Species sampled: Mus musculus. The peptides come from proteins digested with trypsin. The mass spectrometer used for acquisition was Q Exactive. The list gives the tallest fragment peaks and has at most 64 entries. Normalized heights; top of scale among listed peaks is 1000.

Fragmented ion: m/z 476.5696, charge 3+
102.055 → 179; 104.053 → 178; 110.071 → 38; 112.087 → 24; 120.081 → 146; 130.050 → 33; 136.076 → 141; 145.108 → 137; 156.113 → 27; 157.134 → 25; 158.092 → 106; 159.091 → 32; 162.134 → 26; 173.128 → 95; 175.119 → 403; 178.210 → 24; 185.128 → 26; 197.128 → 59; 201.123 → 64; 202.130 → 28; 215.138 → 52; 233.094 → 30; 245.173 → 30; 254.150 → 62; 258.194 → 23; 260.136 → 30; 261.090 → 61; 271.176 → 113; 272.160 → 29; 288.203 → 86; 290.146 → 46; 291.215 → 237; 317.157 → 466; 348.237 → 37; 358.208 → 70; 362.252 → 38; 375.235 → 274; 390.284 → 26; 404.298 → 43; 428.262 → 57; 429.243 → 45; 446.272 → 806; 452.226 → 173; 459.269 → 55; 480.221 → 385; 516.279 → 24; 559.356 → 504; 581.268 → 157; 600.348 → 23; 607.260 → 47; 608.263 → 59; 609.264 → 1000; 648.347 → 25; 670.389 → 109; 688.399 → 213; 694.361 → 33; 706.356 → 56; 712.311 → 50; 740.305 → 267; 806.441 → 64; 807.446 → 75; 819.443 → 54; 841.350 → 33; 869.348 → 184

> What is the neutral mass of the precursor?
The calculation (m/z − 1.00728) × 3 returns 1426.687 Da.

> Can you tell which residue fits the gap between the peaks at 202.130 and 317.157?
For a gap of 115.027, the match is aspartate (D), with residue mass 115.027.

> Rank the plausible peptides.
[+144.1021]-GDYEMEIASLR
ID confidence: secure, 99%

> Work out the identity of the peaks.
E immonium (102.055); M immonium (104.053); R-NH3 immonium (112.087); Y immonium (136.076); cleaved tag (145.108); internal IA-CO (157.134); y1-NH3 (158.092); internal SL-CO (173.128); y1 (175.119); internal IA (185.128); internal SL (201.123); b1 (202.130); internal EM-CO (233.094); internal IAS-H2O (254.150); internal EM (261.090); y2-NH3 (271.176); internal IAS (272.160); y2 (288.203); b2 (317.157); y3-NH3 (358.208); y3 (375.235); y4-H2O (428.262); y4-NH3 (429.243); y4 (446.272); a3 (452.226); b3 (480.221); y5 (559.356); a4 (581.268); b4 (609.264); y6-H2O (670.389); y6 (688.399); a5 (712.311); b5 (740.305); y7 (819.443); a6 (841.350); b6 (869.348)